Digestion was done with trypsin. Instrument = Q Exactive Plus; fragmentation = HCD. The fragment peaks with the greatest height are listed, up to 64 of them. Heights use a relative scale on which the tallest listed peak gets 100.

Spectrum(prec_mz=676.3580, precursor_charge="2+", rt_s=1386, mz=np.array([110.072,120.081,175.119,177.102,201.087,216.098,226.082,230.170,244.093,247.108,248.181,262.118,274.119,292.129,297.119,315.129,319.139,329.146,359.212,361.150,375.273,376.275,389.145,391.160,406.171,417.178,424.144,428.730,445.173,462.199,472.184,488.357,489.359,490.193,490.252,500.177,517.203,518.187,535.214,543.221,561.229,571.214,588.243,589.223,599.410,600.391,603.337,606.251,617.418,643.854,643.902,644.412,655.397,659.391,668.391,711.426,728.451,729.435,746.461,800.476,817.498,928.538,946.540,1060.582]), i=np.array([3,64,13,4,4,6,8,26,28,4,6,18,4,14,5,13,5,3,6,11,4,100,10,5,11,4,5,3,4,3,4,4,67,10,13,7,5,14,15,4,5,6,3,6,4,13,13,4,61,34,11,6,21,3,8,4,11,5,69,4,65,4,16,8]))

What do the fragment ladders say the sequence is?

Precursor record: m/z 676.3580 | charge 2+ | neutral mass 1350.701 Da.

Starting from water plus a proton (19.018), the y series reads from the C-terminus:
y1 376.275: +357.257 = K(+229.16)
y2 489.359: +113.084 = L/I
y3 617.418: +128.059 = Q
y4 746.461: +129.043 = E
y5 817.498: +71.037 = A
y6 946.540: +129.042 = E
y7 1060.582: +114.042 = N
Gap from the last y ion to MH+: 291.13 = a gap that could be Q + Y

The b ions, taken from the N-terminus, build up from a proton (1.007):
b(n) 292.129: +291.122 = a gap that could be Q + Y
b(n) 406.171: +114.042 = N
b(n) 535.214: +129.043 = E
b(n) 606.251: +71.037 = A

Reading, N- to C-terminus: <291.122>NEAEQLK[TMT6plex] (unresolved stretches are given as masses). L stands for leucine or isoleucine, which have the same mass.

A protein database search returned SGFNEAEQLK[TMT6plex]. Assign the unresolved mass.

- SGF: calculated 291.122, observed 291.122
Whole peptide: calculated 1350.698 Da, measured 1350.701.

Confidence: very high
Matched peaks:
ion	m/z
immonium F	120.081
internal-EA	201.087
internal-NE-CO	216.098
internal-NE-H2O	226.082
cleaved tag	230.170
internal-NE	244.093
internal-FN	262.118
b3-H2O	274.119
b3	292.129
internal-NEA-H2O	297.119
internal-NEA	315.129
internal-GFN	319.139
internal-AEQ	329.146
y1	376.275
b4-NH3	389.145
internal-FNE	391.160
b4	406.171
internal-FNEA	462.199
y2	489.359
b5-H2O	517.203
b5-NH3	518.187
b5	535.214
b6-H2O	588.243
b6-NH3	589.223
y3-H2O	599.410
y3-NH3	600.391
b6	606.251
y3	617.418
y4-H2O	728.451
y4-NH3	729.435
y4	746.461
y5-NH3	800.476
y5	817.498
y6-H2O	928.538
y6	946.540
y7	1060.582